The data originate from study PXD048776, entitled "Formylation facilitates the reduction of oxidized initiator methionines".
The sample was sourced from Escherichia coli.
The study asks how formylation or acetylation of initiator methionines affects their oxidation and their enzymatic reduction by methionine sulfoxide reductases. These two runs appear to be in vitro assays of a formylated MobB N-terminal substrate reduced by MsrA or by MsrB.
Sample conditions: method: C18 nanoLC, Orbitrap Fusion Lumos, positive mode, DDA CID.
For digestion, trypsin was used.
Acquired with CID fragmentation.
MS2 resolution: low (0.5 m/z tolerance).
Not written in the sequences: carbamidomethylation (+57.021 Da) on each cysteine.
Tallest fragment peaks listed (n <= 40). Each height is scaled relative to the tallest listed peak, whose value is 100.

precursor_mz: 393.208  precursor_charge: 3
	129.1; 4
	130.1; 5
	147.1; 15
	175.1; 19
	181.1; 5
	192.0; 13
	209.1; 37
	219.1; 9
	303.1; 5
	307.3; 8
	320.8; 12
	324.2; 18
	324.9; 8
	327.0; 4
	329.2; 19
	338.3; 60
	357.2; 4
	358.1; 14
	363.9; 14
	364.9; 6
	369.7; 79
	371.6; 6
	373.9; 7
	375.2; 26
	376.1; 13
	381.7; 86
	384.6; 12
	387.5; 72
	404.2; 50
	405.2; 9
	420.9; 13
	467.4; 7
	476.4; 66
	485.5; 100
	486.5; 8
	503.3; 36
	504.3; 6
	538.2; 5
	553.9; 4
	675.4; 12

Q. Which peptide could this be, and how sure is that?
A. AHEISHVTQR
Probability correct: 0.99

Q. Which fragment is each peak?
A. 175.1 y1 | 181.1 a2 | 209.1 b2 | 303.1 y2 | 320.8 y5²⁺ | 324.2 y8³⁺ | 338.3 b6²⁺ | 369.7 y9³⁺ | 387.5 precursor-H2O³⁺ | 404.2 y3 | 405.2 y3 isotope | 420.9 y7²⁺ | 485.5 y8²⁺ | 503.3 y4 | 504.3 y4 isotope | 538.2 b5 | 553.9 y9²⁺ | 675.4 b6

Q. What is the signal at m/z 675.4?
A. The ion observed at m/z 675.4 is b6. It represents the first 6 residues (AHEISH), charge 1+.

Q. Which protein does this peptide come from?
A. Beta-barrel assembly-enhancing protease (bepA, Q8XAD2), residues 135 to 144.